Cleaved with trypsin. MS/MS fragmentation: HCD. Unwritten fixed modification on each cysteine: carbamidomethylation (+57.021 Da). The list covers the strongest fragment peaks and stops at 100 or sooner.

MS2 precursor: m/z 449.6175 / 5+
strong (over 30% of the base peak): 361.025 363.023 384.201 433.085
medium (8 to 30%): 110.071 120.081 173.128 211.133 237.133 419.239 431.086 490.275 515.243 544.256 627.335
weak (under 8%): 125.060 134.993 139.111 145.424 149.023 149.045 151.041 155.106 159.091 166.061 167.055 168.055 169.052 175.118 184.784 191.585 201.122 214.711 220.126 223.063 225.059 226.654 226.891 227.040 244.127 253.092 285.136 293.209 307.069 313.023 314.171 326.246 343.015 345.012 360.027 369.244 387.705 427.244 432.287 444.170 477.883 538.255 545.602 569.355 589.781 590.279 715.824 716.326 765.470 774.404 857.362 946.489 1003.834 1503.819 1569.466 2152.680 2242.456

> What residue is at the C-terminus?
The residue is arginine (R).

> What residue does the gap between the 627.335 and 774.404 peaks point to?
The gap is 147.069, which matches phenylalanine (F), residue mass 147.068.

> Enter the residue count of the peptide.
18 residues in total.

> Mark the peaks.
175.118 is y1, 419.239 is y3, 490.275 is y4, 627.335 is y5, 314.171 is y5++, 774.404 is y6, 387.705 is y6++, 589.781 is y9++, 715.824 is y11++, 544.256 is y13+++, 237.133 is b2, 384.201 is b3, 515.243 is b4, 110.071 is H immonium, 120.081 is F immonium, 159.091 is W immonium, 590.279 is y9++ 13C, 716.326 is y11++ 13C

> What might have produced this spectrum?
VHFMVSLDHSMWFHAPFR - high

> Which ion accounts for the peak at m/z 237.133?
At m/z 237.133: b2, corresponding to the first 2 residues (VH), charge 1+.

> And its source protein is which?
Acyl-coenzyme A thioesterase 8 (ACOT8, O14734), residues 249 to 266.

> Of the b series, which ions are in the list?
b2, b3 and b4.

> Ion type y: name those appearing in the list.
y1, y3, y4, y5, y6, y9, y11 and y13.